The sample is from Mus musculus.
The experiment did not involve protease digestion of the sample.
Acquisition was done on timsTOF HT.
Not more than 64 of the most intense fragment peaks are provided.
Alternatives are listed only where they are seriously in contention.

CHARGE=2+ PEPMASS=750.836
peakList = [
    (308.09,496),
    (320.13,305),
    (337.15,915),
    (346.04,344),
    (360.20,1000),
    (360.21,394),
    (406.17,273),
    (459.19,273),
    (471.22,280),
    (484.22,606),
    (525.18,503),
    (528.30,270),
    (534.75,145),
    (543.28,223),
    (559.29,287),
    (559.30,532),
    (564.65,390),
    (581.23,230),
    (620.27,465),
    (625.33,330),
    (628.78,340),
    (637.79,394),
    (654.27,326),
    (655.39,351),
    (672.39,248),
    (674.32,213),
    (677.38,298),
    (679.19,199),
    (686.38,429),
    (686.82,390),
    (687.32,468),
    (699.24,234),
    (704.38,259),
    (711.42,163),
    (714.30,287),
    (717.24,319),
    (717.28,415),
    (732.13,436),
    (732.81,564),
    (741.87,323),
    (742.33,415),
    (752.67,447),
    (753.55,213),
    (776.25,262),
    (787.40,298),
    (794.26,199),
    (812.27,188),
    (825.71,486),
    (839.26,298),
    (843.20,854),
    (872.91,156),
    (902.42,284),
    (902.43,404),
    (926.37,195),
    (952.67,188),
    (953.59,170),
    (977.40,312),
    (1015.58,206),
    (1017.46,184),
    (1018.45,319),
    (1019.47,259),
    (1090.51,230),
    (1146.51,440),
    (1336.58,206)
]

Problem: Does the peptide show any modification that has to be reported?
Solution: No modifications to list.

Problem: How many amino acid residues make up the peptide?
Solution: Residues: 13.

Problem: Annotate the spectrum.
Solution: 337.15 b3-H2O, 360.20 y3, 559.30 y5, 581.23 b5-H2O, 628.78 y11-H2O++, 637.79 y11++, 672.39 y6, 742.33 precursor-NH3++, 787.40 y7, 812.27 b7-NH3, 902.43 y8, 1017.46 y9, 1146.51 y10, 1336.58 b12-H2O

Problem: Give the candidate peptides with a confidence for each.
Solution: EPQEDDDLAQRGQ (99%)

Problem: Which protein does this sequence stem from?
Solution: Small ribosomal subunit protein mS23 (Mrps23, Q8VE22), residues 153 to 165.

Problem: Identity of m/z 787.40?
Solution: Peak m/z 787.40 -> y7: the last 7 residues (DLAQRGQ), charge 1+.

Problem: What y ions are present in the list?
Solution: y3, y5, y6, y7, y8, y9, y10 and y11.